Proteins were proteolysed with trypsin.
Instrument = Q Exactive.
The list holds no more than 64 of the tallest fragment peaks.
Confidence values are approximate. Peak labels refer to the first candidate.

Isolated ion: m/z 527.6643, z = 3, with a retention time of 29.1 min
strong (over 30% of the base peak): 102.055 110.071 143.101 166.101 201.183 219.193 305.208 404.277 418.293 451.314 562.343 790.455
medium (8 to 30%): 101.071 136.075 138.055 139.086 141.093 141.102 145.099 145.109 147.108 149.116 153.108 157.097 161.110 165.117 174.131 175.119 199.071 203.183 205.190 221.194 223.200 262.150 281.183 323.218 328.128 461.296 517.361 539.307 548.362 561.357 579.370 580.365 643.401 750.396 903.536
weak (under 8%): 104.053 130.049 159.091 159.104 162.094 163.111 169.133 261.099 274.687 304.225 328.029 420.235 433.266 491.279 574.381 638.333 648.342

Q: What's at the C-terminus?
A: That is lysine (K).

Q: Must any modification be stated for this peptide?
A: Yes, this peptide has an iTRAQ 8-plex tag on the N-terminus and an iTRAQ 8-plex tag on K9.

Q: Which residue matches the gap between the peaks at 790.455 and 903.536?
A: The peaks are 113.081 apart, matching leucine or isoleucine (L/I) with residue mass 113.084.

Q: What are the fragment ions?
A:
* 451.314 = y1
* 579.370 = y2
* 404.277 = b1
* 517.361 = b2
* 574.381 = b3
* 790.455 = b5
* 903.536 = b6
* 561.357 = y2-18
* 562.343 = y2-17
* 643.401 = b4-18
* 101.071 = Q immonium
* 102.055 = E immonium
* 305.208 = cleaved tag

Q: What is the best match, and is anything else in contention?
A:
- (+304.21)-VIGSELVQK(+304.21), probability 0.99

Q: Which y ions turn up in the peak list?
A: y1 and y2.